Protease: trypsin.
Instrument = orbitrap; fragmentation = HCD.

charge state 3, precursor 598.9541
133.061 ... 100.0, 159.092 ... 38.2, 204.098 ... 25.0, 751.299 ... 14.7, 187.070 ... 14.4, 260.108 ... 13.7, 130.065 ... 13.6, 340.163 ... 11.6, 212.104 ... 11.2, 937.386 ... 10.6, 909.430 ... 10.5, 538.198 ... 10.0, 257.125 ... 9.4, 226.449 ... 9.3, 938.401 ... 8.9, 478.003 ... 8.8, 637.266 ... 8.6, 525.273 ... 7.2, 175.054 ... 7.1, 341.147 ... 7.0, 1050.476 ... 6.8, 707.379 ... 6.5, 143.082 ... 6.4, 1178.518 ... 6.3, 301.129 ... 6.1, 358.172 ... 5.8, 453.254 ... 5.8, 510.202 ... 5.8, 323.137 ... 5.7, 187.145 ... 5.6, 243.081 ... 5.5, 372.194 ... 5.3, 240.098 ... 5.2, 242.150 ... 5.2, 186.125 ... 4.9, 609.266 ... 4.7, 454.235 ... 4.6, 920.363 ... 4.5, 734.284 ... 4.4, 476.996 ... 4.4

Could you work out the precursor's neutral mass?
Multiplying (m/z − 1.00728) by 3 gives a neutral mass of 1793.840 Da.

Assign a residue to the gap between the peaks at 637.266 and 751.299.
The spacing of 114.033 matches asparagine (N), whose residue mass is 114.043.

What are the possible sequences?
VC(cam)N(deam)YVNWIQQTIAAN (confidence 95%)

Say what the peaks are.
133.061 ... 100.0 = y1, 159.092 ... 38.2 = immonium W, 204.098 ... 25.0 = y2, 751.299 ... 14.7 = b6, 187.070 ... 14.4 = y2-NH3, 260.108 ... 13.7 = b2, 130.065 ... 13.6 = n/a, 340.163 ... 11.6 = internal-QQT-H2O, 212.104 ... 11.2 = n/a, 937.386 ... 10.6 = b7, 909.430 ... 10.5 = n/a, 538.198 ... 10.0 = b4, 257.125 ... 9.4 = y3-H2O, 226.449 ... 9.3 = n/a, 938.401 ... 8.9 = n/a, 478.003 ... 8.8 = n/a, 637.266 ... 8.6 = b5, 525.273 ... 7.2 = n/a, 175.054 ... 7.1 = n/a, 341.147 ... 7.0 = n/a, 1050.476 ... 6.8 = b8, 707.379 ... 6.5 = n/a, 143.082 ... 6.4 = internal-AA, 1178.518 ... 6.3 = b9, 301.129 ... 6.1 = internal-NW, 358.172 ... 5.8 = internal-QQT, 453.254 ... 5.8 = n/a, 510.202 ... 5.8 = a4, 323.137 ... 5.7 = n/a, 187.145 ... 5.6 = n/a, 243.081 ... 5.5 = n/a, 372.194 ... 5.3 = n/a, 240.098 ... 5.2 = n/a, 242.150 ... 5.2 = internal-IQ, 186.125 ... 4.9 = n/a, 609.266 ... 4.7 = a5, 454.235 ... 4.6 = n/a, 920.363 ... 4.5 = b7-NH3, 734.284 ... 4.4 = b6-NH3, 476.996 ... 4.4 = n/a

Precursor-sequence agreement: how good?
The expected m/z is 598.9542, making the error -0.1 ppm.